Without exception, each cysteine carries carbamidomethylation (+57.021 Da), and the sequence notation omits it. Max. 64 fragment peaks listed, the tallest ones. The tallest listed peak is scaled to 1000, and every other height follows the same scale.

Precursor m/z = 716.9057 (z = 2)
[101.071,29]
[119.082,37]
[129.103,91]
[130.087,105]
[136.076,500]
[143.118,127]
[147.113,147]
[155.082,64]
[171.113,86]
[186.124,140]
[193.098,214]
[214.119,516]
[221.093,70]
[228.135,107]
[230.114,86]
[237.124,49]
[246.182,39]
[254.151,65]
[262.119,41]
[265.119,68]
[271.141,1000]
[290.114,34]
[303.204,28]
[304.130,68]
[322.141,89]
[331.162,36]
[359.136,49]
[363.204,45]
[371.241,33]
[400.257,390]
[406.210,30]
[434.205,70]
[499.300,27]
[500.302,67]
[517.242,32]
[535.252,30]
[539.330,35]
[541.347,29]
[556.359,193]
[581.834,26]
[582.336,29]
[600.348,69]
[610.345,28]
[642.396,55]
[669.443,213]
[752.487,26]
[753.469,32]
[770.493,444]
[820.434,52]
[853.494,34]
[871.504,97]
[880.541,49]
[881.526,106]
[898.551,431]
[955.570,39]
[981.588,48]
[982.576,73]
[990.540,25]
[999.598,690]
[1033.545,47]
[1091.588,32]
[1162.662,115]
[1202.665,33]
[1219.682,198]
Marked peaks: 101.07 [imm. Q]; 129.10 [y1-H2O+]; 130.09 [y1-NH3+]; 136.08 [imm. Y]; 143.12 [internal LG-CO]; 147.11 [y1+]; 155.08 [internal PG]; 171.11 [internal LG]; 186.12 [a2+]; 193.10 [internal GY-CO]; 214.12 [b2+]; 221.09 [internal GY]; 230.11 [internal TQ]; 237.12 [internal YT-CO]; 246.18 [y2+]; 254.15 [internal PGV]; 265.12 [internal YT]; 271.14 [b3+]; 303.20 [y3+]; 304.13 [internal GYT-H2O]; 322.14 [internal GYT]; 331.16 [internal TQT]; 371.24 [internal TLR]; 400.26 [y4+]; 406.21 [a4+]; 434.21 [b4+]; 499.30 [internal QTLR]; 500.30 [y9++]; 517.24 [b5-H2O+]; 535.25 [b5+]; 539.33 [y5-NH3+]; 556.36 [y5+]; 581.83 [y10++]; 582.34 [y10++ iso1]; 610.35 [y11++]; 669.44 [y6+]; 752.49 [y7-H2O+]; 753.47 [y7-NH3+]; 770.49 [y7+]; 880.54 [y8-H2O+]; 881.53 [y8-NH3+]; 898.55 [y8+]; 981.59 [y9-H2O+]; 982.58 [y9-NH3+]; 999.60 [y9+]; 1033.55 [b9+]; 1162.66 [y10+]; 1202.67 [y11-NH3+]; 1219.68 [y11+]
Proposed sequence: [+43.0058]-GLGYTQTLRPGVK
Est. probability: 0.99
Chemical formula: C63H105N19O19 | Calculated monoisotopic mass: 1431.7834 Da | Explained intensity: 91% | Bond coverage: 11 of 12 | Protein's organism: Homo sapiens | Measured neutral mass: 1431.797 Da

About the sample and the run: Sample: Homo sapiens. The sample: clinical group: histologically normal; time: adult; material: CD4+ T cells; extract: basic reversed-phase peptide fractionation; method: basic reversed-phase fractionation, LTQ Orbitrap Velos; fraction: 09. The experiment used HCD for fragmentation.